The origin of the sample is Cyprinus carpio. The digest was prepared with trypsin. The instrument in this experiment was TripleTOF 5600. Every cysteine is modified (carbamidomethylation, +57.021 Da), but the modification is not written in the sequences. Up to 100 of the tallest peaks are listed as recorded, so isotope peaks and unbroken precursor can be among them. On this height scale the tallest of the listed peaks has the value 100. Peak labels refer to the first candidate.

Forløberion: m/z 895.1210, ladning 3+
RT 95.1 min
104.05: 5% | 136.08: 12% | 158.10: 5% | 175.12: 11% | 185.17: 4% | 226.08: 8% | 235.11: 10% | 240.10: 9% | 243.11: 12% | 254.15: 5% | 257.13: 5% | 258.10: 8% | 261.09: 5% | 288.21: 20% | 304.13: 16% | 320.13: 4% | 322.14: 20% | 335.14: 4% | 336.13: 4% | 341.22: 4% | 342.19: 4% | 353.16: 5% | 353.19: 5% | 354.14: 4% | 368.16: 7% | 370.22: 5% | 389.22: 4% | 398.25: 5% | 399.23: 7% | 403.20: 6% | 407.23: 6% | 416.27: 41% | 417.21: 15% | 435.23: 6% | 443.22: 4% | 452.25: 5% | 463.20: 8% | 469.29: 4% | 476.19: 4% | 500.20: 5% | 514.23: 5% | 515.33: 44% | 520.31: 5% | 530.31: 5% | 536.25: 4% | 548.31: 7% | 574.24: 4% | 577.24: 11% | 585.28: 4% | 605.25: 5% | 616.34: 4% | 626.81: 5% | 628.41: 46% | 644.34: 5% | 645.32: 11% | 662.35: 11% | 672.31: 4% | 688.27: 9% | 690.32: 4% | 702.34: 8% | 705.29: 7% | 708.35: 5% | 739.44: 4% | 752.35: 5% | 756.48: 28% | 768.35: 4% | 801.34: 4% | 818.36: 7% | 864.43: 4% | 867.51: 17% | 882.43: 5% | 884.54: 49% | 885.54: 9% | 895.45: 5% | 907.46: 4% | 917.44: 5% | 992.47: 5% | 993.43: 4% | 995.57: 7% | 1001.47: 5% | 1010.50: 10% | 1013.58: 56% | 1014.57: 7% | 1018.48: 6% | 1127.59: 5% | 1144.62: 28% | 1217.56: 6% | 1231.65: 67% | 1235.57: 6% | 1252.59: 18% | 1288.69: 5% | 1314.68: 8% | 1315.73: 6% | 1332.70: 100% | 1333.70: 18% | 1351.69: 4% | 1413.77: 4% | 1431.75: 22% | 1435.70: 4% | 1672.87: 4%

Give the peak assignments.
y1 +R: 175.12
y2 +L: 288.21
y3 +Q: 416.27
y4 +V: 515.33
y5 +L: 628.41
y6 +Q: 756.48
y7 +Q: 884.54
y8 +E: 1013.58
y9 +M: 1144.62
y10 +S: 1231.65
y10²⁺: 616.34
y11 +T: 1332.70
y12 +V: 1431.75
b2 +YA: 235.11
b3 +S: 322.14
b4 +I: 435.23
b5 +L: 548.31
b6 +N: 662.35
b8 +GY: 882.43
b9 +Q: 1010.50
b11 +NQ: 1252.59
b12 +V: 1351.69
y3-H2O: 398.25
y6-NH3: 739.44
y6-NH3²⁺: 370.22
y7-NH3: 867.51
y8-H2O: 995.57
y9-NH3: 1127.59
y11-H2O: 1314.68
y12-H2O: 1413.77
b3-H2O: 304.13
b4-H2O: 417.21
b5-H2O: 530.31
b6-H2O: 644.34
b6-NH3: 645.32
b7-NH3: 702.34
b8-H2O: 864.43
b11-NH3: 1235.57
b13-NH3: 1435.70
a4: 407.23
internal-ME: 261.09
internal-NGY: 335.14
internal-NQVT: 443.22
internal-NGYQ: 463.20
M immonium: 104.05
Y immonium: 136.08
y7 M+1: 885.54
y11 M+1: 1333.70

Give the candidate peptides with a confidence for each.
#1 YASILNGYQNQVTSMEQQLVQLR (almost certain, 99%)

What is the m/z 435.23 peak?
What appears at m/z 435.23 is b4, namely the first 4 residues (YASI), charge 1+.